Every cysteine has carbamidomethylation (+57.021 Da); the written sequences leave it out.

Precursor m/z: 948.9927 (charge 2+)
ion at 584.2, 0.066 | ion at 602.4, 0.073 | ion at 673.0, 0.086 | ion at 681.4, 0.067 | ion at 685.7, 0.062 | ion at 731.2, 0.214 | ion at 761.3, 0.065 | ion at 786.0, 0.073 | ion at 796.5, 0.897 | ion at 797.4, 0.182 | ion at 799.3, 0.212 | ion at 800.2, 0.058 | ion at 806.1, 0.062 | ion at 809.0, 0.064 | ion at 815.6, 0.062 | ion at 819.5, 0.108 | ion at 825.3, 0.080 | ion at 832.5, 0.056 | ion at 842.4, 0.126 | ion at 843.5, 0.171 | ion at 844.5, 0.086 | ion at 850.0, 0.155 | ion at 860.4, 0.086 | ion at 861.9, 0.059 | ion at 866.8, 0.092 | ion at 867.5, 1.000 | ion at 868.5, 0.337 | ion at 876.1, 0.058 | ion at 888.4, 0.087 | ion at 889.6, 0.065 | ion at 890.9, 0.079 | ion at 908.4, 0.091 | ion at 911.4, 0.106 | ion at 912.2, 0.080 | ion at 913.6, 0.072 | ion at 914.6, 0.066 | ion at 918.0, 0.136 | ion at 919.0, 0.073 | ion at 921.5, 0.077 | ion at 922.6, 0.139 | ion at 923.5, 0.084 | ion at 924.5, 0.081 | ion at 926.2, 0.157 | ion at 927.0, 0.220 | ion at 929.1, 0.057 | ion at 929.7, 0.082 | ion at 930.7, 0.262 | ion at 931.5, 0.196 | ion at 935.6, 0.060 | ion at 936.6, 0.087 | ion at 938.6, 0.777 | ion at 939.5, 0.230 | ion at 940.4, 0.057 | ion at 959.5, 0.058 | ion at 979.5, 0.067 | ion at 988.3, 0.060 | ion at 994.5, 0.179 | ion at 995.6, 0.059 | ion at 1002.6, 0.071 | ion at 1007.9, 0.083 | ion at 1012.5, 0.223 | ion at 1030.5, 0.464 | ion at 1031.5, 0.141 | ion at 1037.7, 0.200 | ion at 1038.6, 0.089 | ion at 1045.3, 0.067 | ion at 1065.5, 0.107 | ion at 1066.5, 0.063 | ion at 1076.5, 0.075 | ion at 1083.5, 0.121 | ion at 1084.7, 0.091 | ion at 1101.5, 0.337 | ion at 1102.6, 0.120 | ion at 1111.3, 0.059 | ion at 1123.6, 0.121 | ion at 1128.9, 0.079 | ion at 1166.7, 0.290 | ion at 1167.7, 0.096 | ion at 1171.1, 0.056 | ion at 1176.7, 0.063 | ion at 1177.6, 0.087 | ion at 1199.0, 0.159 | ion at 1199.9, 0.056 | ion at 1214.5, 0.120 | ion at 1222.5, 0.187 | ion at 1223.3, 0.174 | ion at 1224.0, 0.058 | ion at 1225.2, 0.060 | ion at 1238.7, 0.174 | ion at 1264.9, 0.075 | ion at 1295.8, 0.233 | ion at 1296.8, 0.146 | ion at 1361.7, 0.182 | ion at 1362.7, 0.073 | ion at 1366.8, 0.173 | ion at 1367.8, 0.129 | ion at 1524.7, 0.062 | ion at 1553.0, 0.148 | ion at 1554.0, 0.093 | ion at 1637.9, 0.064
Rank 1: STGVWAEEVAAPYYILK 99%
Modifications: none; Elemental formula: C90H133N19O26; Mass error: +2.1 ppm; Cleavages seen: 11 of 16; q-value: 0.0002; Protein: DJ-1/PfpI domain-containing protein (KP509_30G059300, A0A8T2R520); Species: Ceratopteris richardii; Observed mass: 1895.971 Da; Stretches of unproven order: S1-V4, P12-Y13, L16-K17
Ion assignments:
- 867.5: y7
- 796.5: y6
- 938.6: y8
- 1030.5: b10
- 1101.5: b11
- 868.5: y7+i
- 1166.7: y10
- 1295.8: y11
- 939.5: y8+i
- 1012.5: b10-H2O
- 1037.7: y9
- 931.5: a9
- 797.4: y6+i
- 1361.7: b13
- 1366.8: y12
- 1553.0: y13
- 1296.8: y11+i
- 1031.5: b10+i
- 1367.8: y12+i
- 842.4: b8-H2O
- 1083.5: b11-H2O
- 1102.6: b11+i
- 1167.7: y10+i
- 1554.0: y13+i
- 1084.7: b11-H2O+i
- 1038.6: y9+i
- 860.4: b8
- 921.5: y8-NH3
- 1362.7: b13+i
- 602.4: b6
- 1002.6: a10
- 681.4: y5-H2O
- 584.2: b6-H2O
- 1637.9: b15
- 1524.7: b14
- 959.5: b9
- 832.5: a8

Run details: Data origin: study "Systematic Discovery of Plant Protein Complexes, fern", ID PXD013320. Species of origin: Ceratopteris richardii. The sample: run type: fraction series; material: frond extract; extract: native extract, size exclusion chromatography. The digesting enzyme was trypsin. Source instrument: Orbitrap Fusion. Expect fragment mass errors of up to 0.5 m/z.